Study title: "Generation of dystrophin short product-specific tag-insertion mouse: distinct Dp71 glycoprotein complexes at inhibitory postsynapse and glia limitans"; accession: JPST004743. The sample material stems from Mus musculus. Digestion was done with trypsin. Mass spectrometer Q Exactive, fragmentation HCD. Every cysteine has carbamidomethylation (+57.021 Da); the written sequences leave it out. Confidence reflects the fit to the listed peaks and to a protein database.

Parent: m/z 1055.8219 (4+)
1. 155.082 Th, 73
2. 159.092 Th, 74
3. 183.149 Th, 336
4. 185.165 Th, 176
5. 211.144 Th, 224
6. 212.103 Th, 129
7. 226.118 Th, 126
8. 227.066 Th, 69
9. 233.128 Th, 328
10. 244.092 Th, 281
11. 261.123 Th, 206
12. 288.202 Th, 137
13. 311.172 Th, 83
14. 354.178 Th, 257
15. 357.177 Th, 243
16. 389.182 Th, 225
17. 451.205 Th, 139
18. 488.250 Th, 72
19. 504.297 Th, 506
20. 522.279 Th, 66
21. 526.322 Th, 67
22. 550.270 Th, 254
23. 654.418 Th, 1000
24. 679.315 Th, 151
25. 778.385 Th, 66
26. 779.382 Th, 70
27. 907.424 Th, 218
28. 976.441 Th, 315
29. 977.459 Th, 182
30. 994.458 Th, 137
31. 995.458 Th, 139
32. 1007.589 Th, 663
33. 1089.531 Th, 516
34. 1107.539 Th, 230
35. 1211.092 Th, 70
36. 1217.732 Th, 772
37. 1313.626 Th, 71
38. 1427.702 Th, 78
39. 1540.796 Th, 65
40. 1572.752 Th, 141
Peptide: unidentified